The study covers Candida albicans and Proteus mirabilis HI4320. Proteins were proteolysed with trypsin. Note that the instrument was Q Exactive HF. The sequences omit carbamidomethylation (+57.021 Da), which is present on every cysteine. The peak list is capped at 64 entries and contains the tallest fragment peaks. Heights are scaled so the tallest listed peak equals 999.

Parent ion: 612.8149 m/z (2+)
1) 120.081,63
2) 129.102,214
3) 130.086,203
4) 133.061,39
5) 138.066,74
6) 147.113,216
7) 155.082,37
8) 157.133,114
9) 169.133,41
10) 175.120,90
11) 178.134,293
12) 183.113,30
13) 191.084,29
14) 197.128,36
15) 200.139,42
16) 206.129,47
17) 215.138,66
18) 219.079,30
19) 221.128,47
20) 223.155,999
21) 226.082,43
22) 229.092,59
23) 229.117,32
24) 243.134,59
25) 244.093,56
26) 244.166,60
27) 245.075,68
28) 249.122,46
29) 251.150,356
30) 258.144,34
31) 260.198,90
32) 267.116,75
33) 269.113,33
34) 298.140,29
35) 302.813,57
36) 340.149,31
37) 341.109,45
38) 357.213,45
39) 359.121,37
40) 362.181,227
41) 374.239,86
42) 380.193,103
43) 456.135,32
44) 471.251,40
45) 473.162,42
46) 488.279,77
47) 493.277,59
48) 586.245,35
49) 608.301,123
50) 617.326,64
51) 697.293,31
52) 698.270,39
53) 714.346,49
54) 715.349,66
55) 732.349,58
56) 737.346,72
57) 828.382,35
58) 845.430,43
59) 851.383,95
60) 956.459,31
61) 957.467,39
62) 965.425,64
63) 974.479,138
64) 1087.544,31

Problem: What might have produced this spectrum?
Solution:
1) HIEIDENNLK, 99%

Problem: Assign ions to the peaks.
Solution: y1-H2O+ 129.102; y1-NH3+ 130.086; y1+ 147.113; internal-IE-CO 215.138; a2+ 223.155; internal-EN-H2O 226.082; internal-NN 229.092; internal-ID 229.117; internal-IE 243.134; internal-EN 244.093; internal-DE 245.075; b2+ 251.150; y2+ 260.198; internal-DEN-H2O 341.109; y3-NH3+ 357.213; internal-DEN 359.121; b3-H2O+ 362.181; y3+ 374.239; b3+ 380.193; y4-NH3+ 471.251; internal-DENN 473.162; y4+ 488.279; b4+ 493.277; b5+ 608.301; y5+ 617.326; y6-H2O+ 714.346; y6+ 732.349; b6+ 737.346; y7+ 845.430; b7+ 851.383; y8-H2O+ 956.459; y8-NH3+ 957.467; b8+ 965.425; y8+ 974.479; y9+ 1087.544

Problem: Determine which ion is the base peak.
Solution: The signal at m/z 223.155 corresponds to a2+, namely the first 2 residues (HI), charge 1+, minus CO.